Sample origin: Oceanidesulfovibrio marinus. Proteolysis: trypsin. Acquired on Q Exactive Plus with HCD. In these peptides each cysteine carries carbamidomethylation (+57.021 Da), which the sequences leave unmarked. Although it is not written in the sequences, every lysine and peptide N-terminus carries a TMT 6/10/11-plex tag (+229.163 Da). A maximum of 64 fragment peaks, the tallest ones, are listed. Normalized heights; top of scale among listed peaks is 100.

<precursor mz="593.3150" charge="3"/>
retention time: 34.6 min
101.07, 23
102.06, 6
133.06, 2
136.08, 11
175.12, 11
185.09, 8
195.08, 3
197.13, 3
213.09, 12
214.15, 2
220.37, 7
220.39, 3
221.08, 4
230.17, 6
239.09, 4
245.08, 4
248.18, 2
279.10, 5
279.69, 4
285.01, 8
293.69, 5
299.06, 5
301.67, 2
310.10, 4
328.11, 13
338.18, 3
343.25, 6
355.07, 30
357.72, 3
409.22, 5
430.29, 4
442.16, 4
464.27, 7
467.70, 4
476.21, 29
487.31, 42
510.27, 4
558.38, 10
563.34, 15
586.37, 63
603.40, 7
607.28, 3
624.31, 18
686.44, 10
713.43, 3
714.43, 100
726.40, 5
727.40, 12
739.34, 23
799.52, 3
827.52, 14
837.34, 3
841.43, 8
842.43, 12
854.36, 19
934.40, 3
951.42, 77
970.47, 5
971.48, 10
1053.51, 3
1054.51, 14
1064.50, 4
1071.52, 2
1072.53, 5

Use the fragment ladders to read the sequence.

Taking the precursor at m/z 593.3150 with its charge of 3+, we get a neutral mass of 1776.923 Da.

y ladder, starting at 19.018 for water plus a proton, read from the C-terminus:
y1 175.12: +156.10 = R
y2 338.18: +163.06 = Y
y3 409.22: +71.04 = A
y4 510.27: +101.05 = T
y5 624.31: +114.04 = N
y6 739.34: +115.03 = D
y7 854.36: +115.02 = D
y8 951.42: +97.06 = P
y9 1064.50: +113.08 = L/I
Step from the final y ion to the whole peptide (MH+): 713.43 = a stretch of undetermined residues

Starting from a proton (1.007), the b series reads from the N-terminus:
b1 343.25: +342.24 = L/I with the terminal +229.16
b2 430.29: +87.04 = S
b3 487.31: +57.02 = G
b4 586.37: +99.06 = V
b5 714.43: +128.06 = Q
b6 827.52: +113.09 = L/I

The peptide that matches is LSGVQIPDDNTAYR, with a calculated mass of 1776.921 Da. Note that the steps do not separate L from I.

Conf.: very high
Assignments: 101.07 (Q immonium) | 136.08 (Y immonium) | 175.12 (y1) | 185.09 (internal PD-28) | 213.09 (internal PD) | 230.17 (tag ion) | 328.11 (internal PDD) | 338.18 (y2) | 343.25 (b1) | 409.22 (y3) | 430.29 (b2) | 442.16 (internal PDDN) | 476.21 (y8(2+)) | 487.31 (b3) | 510.27 (y4) | 558.38 (a4) | 586.37 (b4) | 607.28 (y5-17) | 624.31 (y5) | 686.44 (a5) | 714.43 (b5) | 739.34 (y6) | 799.52 (a6) | 827.52 (b6) | 837.34 (y7-17) | 854.36 (y7) | 934.40 (y8-17) | 951.42 (y8) | 1064.50 (y9)